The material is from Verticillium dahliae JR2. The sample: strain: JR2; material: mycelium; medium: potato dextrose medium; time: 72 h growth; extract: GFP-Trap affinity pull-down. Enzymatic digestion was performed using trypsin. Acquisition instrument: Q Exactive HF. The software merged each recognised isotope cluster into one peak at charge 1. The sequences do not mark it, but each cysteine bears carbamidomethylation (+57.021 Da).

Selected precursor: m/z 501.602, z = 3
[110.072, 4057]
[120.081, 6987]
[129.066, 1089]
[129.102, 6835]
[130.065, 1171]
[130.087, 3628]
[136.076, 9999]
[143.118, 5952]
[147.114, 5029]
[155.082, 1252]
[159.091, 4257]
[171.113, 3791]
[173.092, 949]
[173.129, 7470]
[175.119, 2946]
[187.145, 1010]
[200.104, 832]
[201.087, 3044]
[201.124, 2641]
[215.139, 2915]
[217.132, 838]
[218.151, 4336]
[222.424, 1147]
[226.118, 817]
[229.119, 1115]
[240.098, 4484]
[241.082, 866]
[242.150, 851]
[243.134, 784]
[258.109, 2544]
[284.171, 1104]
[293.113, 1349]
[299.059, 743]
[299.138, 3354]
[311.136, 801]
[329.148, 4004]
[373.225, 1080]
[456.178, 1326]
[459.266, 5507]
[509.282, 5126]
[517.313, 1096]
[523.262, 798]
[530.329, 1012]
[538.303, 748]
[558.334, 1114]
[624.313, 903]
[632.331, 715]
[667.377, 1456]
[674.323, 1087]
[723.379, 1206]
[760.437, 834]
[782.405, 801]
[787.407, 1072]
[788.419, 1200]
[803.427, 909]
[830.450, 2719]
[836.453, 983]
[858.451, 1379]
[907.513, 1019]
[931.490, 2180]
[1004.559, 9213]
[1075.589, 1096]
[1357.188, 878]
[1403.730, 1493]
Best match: VAEQAPFKDWIAK
Posterior probability: 90%
Other contenders: none in contention
PTMs: none; Molecular formula: C71H107N17O19; Monoisotopic mass: 1501.7929 Da; Explained intensity: 43%; Cleavages seen: 10 of 12; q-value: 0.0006; From protein: Glucose-methanol-choline oxidoreductase N-terminal domain-containing protein (BJF96_g7313, A0A2J8FBV7); Location: 441-453; Organism: Verticillium dahliae
Labelled peaks:
ion	m/z
imm F	120.081
y1-H2O	129.102
y1-NH3	130.087
a2	143.118
y1	147.114
imm W	159.091
b2	171.113
y2-NH3	201.124
y2	218.151
int AEQ-H2O	311.136
int AEQ	329.148
int PFK	373.225
y4	517.313
y9^2	538.303
y5	632.331
y6	760.437
y7	907.513
y8	1004.559
y9	1075.589
y12	1403.730